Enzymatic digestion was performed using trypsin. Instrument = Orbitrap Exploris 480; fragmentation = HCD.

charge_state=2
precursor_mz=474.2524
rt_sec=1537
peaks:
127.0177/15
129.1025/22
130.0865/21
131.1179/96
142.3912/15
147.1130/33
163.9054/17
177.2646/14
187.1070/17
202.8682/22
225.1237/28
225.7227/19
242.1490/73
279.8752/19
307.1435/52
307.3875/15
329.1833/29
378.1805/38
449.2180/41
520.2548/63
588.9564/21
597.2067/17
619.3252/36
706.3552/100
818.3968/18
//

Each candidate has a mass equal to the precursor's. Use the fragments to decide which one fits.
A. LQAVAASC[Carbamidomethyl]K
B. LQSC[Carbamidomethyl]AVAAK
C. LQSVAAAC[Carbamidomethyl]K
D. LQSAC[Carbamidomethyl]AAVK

C: LQSVAAAC[Carbamidomethyl]K. Matches among the b and y ions: 4 for A, 5 for B, 9 for C and 5 for D.

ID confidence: near certain
Fragment matches: y1-H2O 129.1025, y1-NH3 130.0865, y1 147.1130, int. SV 187.1070, b2-NH3 225.1237, b2 242.1490, y2 307.1435, b3 329.1833, y3 378.1805, y4 449.2180, y5 520.2548, y6 619.3252, y7 706.3552